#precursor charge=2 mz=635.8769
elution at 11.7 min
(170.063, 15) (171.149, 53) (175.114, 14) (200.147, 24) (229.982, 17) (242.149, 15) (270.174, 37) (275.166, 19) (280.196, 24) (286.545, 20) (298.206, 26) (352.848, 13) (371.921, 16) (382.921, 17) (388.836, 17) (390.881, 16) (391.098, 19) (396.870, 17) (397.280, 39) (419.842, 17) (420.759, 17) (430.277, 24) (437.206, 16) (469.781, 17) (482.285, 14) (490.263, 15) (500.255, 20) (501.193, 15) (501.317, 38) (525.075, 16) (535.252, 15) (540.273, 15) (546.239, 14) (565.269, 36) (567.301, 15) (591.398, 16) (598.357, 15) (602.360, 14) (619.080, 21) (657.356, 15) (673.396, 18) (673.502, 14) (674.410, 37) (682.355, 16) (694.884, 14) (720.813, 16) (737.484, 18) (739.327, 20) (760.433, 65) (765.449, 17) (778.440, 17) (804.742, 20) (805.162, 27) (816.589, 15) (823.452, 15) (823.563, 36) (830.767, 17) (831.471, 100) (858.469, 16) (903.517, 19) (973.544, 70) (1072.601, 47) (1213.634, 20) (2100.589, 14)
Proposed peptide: VVVAAASATAGVVR
How sure: 0.99
Mods: none; Chemical formula: C55H99N17O17; Calculated mass: 1269.7405 Da; Precursor mass error: -1.0 ppm; Matched intensity: 31%; Cleavages seen: 8 of 13; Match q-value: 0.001; Measured neutral mass: 1269.739 Da; Stretches of unproven order: G11-R14
Matched peaks: a2 (171.149) | int VAA (242.149) | y4 (430.277) | y5 (501.317) | b7 (598.357) | y6 (602.360) | y7 (673.396) | y8 (760.433) | y9 (831.471) | y11 (973.544) | y12 (1072.601)

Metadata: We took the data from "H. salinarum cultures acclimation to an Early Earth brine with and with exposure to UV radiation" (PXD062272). This one is from Halobacterium salinarum NRC-1. Proteins were subjected to digestion with trypsin. MS used: maXis.